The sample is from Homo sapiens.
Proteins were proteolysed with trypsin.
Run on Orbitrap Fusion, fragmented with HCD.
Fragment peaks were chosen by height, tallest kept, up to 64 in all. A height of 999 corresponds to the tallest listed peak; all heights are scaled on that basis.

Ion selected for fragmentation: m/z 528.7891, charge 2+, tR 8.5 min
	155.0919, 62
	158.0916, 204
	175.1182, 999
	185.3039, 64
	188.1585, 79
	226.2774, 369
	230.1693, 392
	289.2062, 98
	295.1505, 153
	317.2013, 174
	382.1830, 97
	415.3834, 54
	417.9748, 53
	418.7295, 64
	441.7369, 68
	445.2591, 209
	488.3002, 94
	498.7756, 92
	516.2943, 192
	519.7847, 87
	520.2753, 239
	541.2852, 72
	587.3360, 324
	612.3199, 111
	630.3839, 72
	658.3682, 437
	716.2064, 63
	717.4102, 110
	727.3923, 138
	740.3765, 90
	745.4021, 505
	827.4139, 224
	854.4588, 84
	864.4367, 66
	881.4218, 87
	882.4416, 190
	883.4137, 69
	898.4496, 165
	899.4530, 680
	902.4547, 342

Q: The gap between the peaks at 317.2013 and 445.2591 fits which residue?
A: Gap of 128.0578 observed, consistent with residue mass 128.0586 for glutamine (Q).

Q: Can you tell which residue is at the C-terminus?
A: Arginine (R)

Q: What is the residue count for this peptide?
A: The peptide has 8 residues.

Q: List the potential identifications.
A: (tmt)-SQAAASHR, probability 99%

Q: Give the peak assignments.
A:
y1	175.1182
b6	745.4021
b5	658.3682
intact tag	230.1693
b4	587.3360
p-NH3++	520.2753
b2	445.2591
y1-NH3	158.0916
b3	516.2943
b1	317.2013
y2-NH3	295.1505
b6-H2O	727.3923
y6	612.3199
a6	717.4102
a1	289.2062
y3-NH3	382.1830
a3	488.3002
y7	740.3765
p-H2O++	519.7847
y5	541.2852
b7++	441.7369

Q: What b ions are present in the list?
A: b1, b2, b3, b4, b5, b6 and b7.

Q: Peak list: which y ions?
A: y1, y5, y6 and y7.

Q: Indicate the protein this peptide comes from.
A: Protein RRP5 homolog (PDCD11, Q14690), residues 1739 to 1746.